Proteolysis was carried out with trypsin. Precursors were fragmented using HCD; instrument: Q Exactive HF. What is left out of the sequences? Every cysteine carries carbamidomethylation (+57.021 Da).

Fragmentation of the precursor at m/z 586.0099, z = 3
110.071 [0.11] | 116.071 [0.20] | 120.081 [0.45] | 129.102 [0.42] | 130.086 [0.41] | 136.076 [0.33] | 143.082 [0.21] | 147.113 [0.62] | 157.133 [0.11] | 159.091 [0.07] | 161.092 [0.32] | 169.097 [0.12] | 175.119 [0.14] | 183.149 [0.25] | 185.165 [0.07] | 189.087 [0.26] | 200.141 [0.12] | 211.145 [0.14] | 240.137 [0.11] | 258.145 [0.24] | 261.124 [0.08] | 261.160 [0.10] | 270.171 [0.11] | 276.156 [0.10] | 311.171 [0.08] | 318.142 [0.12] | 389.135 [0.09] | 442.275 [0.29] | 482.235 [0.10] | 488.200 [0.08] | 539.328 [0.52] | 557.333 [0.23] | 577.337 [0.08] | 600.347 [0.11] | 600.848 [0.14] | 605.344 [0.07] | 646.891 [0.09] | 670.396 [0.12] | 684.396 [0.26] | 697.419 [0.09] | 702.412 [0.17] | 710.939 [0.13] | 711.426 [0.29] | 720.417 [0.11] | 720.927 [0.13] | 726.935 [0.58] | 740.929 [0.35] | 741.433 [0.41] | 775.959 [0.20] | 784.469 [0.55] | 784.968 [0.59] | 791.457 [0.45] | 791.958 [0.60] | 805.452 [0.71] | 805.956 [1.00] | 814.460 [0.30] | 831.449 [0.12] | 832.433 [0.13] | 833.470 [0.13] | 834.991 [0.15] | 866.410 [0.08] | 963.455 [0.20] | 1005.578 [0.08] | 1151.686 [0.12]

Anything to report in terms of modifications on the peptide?
Negative.

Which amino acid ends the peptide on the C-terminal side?
Lysine (K).

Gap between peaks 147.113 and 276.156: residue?
Observed difference: 129.043. Matching residue: glutamate (E). Residue mass: 129.043.

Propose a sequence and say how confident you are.
STFLRPELVRPALEK 99%

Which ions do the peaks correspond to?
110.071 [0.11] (n/a) | 116.071 [0.20] (n/a) | 120.081 [0.45] (imm F) | 129.102 [0.42] (y1-H2O+) | 130.086 [0.41] (y1-NH3+) | 136.076 [0.33] (n/a) | 143.082 [0.21] (n/a) | 147.113 [0.62] (y1+) | 157.133 [0.11] (n/a) | 159.091 [0.07] (n/a) | 161.092 [0.32] (a2+) | 169.097 [0.12] (internal-PA) | 175.119 [0.14] (n/a) | 183.149 [0.25] (n/a) | 185.165 [0.07] (n/a) | 189.087 [0.26] (b2+) | 200.141 [0.12] (n/a) | 211.145 [0.14] (n/a) | 240.137 [0.11] (n/a) | 258.145 [0.24] (y2-H2O+) | 261.124 [0.08] (n/a) | 261.160 [0.10] (internal-FL) | 270.171 [0.11] (n/a) | 276.156 [0.10] (y2+) | 311.171 [0.08] (n/a) | 318.142 [0.12] (b3-H2O+) | 389.135 [0.09] (n/a) | 442.275 [0.29] (n/a) | 482.235 [0.10] (n/a) | 488.200 [0.08] (n/a) | 539.328 [0.52] (y5-H2O+) | 557.333 [0.23] (y5+) | 577.337 [0.08] (n/a) | 600.347 [0.11] (b10++) | 600.848 [0.14] (b10++ 13C) | 605.344 [0.07] (b5+) | 646.891 [0.09] (n/a) | 670.396 [0.12] (n/a) | 684.396 [0.26] (b12++) | 697.419 [0.09] (n/a) | 702.412 [0.17] (y12-NH3++) | 710.939 [0.13] (y12++) | 711.426 [0.29] (n/a) | 720.417 [0.11] (n/a) | 720.927 [0.13] (n/a) | 726.935 [0.58] (n/a) | 740.929 [0.35] (b13++) | 741.433 [0.41] (b13++ 13C) | 775.959 [0.20] (y13-NH3++) | 784.469 [0.55] (y13++) | 784.968 [0.59] (y13++ 13C) | 791.457 [0.45] (n/a) | 791.958 [0.60] (n/a) | 805.452 [0.71] (b14++) | 805.956 [1.00] (b14++ 13C) | 814.460 [0.30] (n/a) | 831.449 [0.12] (b7+) | 832.433 [0.13] (n/a) | 833.470 [0.13] (n/a) | 834.991 [0.15] (y14++) | 866.410 [0.08] (n/a) | 963.455 [0.20] (n/a) | 1005.578 [0.08] (n/a) | 1151.686 [0.12] (y10+)

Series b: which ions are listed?
b2, b5, b7, b10, b12, b13 and b14.

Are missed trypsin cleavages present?
The peptide contains none.

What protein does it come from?
NADP-dependent oxidoreductase domain-containing protein (LOC527068, A0AAA9SSS7), residues 87 to 101.